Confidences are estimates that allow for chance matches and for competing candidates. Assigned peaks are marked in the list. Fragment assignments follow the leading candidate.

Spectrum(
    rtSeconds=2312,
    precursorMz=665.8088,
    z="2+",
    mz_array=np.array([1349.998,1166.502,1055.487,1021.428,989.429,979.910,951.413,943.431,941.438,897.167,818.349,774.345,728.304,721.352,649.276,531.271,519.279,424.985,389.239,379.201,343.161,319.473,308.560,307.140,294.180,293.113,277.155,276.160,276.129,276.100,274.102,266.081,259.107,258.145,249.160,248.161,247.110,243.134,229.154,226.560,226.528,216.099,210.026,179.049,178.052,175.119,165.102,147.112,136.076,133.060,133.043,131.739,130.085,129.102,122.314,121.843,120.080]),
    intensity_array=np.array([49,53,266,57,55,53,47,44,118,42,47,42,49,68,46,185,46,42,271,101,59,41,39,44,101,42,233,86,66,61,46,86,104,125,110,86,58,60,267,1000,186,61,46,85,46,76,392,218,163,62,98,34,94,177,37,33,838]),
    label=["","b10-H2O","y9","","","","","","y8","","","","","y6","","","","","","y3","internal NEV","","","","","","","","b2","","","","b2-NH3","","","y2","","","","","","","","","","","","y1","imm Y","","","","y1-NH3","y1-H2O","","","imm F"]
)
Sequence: FQNGYNEVMTK
Probability: 99%
Chemical formula: C58H87N15O19S; Calculated mass: 1329.6023 Da; Mass error: +0.5 ppm; Explained intensity: 34%; Bonds covered: 6 of 10; Organism: Fervidobacterium changbaicum; Neutral mass: 1329.603 Da; Residues whose order the peaks leave open: F1-Q2, G4-Y5, N6-V8

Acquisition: Taxonomy: Fervidobacterium changbaicum. Recorded for this sample: strain: CBS-1; genome: CP026721. Protease for the digest: trypsin. Mass spectrometer used: Orbitrap Exploris 480.